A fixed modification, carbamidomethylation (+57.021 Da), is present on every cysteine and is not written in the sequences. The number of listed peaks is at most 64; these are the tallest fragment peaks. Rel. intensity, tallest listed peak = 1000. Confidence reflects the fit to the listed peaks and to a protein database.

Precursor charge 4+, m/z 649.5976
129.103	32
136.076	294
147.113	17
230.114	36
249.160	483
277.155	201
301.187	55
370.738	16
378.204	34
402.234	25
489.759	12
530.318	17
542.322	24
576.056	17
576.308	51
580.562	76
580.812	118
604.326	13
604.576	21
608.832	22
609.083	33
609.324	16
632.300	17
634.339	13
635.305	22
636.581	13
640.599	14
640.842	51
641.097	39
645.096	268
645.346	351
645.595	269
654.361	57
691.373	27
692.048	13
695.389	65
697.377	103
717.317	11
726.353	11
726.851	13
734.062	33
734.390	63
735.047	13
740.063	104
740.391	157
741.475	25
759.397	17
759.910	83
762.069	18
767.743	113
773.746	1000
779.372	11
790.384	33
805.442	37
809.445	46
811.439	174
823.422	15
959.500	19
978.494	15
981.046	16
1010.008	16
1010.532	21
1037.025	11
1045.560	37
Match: YLTQETNKVETYKEQPLKTPGK
Chance of being right: 99%
PTMs: none; Theoretical neutral mass: 2594.3592 Da; Taxon: Homo sapiens; Neutral mass: 2594.361 Da
Annotation: 773.75 (y20^3); 249.16 (a2); 645.35 (parent-NH3^4); 136.08 (imm Y); 645.60 (parent-NH3^4 M+1); 645.10 (parent-H2O^4); 277.16 (b2); 811.44 (y21^3); 740.39 (y19^3 M+1); 580.81 (y20^4 M+1); 740.06 (y19^3); 697.38 (y18^3); 759.91 (y13^2); 580.56 (y20^4); 695.39 (y12^2); 654.36 (y17^3); 301.19 (y3); 809.45 (y14^2); 1045.56 (y18^2); 230.11 (internal TQ); 378.20 (b3); 609.08 (y21^4 M+1); 129.10 (y1-H2O); 402.23 (y4); 608.83 (y21^4); 635.31 (b5); 147.11 (y1); 981.05 (y17^2); 370.74 (y7^2); 978.49 (b8); 726.85 (b12-H2O^2)

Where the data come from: organism=Homo sapiens. Enzymatic digestion was performed using trypsin. Ions fragmented via HCD.